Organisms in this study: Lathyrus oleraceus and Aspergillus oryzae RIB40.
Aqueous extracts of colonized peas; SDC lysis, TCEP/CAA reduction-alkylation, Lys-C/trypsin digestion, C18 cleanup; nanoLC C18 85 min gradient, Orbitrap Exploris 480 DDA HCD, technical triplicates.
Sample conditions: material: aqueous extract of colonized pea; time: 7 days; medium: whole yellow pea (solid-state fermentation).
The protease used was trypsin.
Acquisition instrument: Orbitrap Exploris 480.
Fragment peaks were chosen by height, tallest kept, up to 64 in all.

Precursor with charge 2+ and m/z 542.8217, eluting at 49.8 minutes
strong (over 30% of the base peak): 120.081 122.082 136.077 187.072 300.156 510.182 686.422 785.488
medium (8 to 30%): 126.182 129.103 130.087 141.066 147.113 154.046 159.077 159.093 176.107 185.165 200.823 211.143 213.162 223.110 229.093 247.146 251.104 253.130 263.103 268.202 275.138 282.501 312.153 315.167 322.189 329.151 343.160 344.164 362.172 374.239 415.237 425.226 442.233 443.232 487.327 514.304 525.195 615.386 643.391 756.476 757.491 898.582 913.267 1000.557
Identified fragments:
147.113  y1
374.239  y3
487.327  y4
615.386  y5
686.422  y6
785.488  y7
898.582  y8
514.304  y9 2+
187.072  b2
300.156  b3
129.103  y1-H2O
130.087  y1-NH3
159.077  a2
Top hit: GEIVAQLNIK
Conf.: confident, 99%
Close rivals: -
Theoretical neutral mass: 1083.6288 Da
Bond coverage: 8 of 9
Organism: Aspergillus oryzae
Precursor neutral mass: 1083.629 Da
Order not fixed by the main ion series: N8-I9